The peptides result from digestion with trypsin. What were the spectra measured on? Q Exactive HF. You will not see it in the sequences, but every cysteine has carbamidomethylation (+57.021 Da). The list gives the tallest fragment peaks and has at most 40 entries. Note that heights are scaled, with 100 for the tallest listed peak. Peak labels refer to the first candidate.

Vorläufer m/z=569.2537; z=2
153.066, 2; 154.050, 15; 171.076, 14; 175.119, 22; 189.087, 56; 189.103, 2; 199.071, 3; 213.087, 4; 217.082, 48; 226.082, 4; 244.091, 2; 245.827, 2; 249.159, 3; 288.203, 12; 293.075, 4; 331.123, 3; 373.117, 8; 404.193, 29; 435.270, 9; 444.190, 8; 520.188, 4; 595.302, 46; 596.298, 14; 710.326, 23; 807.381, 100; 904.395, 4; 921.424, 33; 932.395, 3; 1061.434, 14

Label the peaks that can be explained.
ion	m/z
y1 +R	175.12
y2 +I	288.20
y3 +F	435.27
y4 +C	595.30
y5 +D	710.33
y6 +P	807.38
y6^2	404.19
y7 +N	921.42
b2 +SE	217.08
b3 +N	331.12
y7-17	904.40
b2-18	199.07
a2	189.09
internal PD	213.09
internal EN-18	226.08
internal EN	244.09
internal PDC	373.12
internal PDCF	520.19

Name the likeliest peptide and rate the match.
SENPDCFIR
Conf.: 99%

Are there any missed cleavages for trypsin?
No missed sites.

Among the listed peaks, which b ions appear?
b2 and b3.